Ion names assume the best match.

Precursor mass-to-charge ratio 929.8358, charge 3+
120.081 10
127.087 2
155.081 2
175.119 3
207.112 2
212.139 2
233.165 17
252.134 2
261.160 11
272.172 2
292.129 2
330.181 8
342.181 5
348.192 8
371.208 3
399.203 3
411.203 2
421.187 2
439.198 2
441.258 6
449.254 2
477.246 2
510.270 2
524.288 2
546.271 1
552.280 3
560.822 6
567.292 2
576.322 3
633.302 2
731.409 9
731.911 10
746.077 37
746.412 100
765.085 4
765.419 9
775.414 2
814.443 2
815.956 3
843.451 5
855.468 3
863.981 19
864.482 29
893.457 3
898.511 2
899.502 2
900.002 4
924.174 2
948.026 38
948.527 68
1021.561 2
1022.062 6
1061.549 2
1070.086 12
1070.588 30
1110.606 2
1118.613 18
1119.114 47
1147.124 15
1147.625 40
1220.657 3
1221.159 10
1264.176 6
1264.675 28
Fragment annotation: y(1) (175.119), y(7) 2+ (441.258), y(10) 2+ (560.822), y(13) 2+ (731.409), y(16) 2+ (863.981), y(17) 2+ (899.502), y(18) 2+ (948.026), y(19) 2+ (1021.561), y(20) 2+ (1070.086), y(21) 2+ (1118.613), y(22) 2+ (1147.124), y(23) 2+ (1220.657), y(24) 2+ (1264.176), b(2) (261.160), b(3) (348.192), b(5) (552.280), b(8) (893.457), b(10) (1061.549), y(7)-NH3 (864.482), y(16)-NH3 2+ (855.468), b(3)-H2O (330.181), b(4)-H2O (477.246), a(2) (233.165), a(5) (524.288), GPP internal (252.134), SFG internal (292.129), PPF internal (342.181), FGPP internal (399.203), PPFPA internal (510.270), F immonium (120.081), y(13) 2+ isotope (731.911), y(17) 2+ isotope (900.002), y(18) 2+ isotope (948.527), y(20) 2+ isotope (1070.588), y(21) 2+ isotope (1119.114), y(22) 2+ isotope (1147.625)
Top hit: FLSFGPPFPAPPAPPFPAAPGPWLRR (secure)
Elemental formula: C140H195N33O28; Precursor mass error: +0.2 ppm; Intensity explained: 65%; Bond coverage: 13 of 25

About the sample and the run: Fragmentation was done with HCD. The sample consists of synthetic peptides.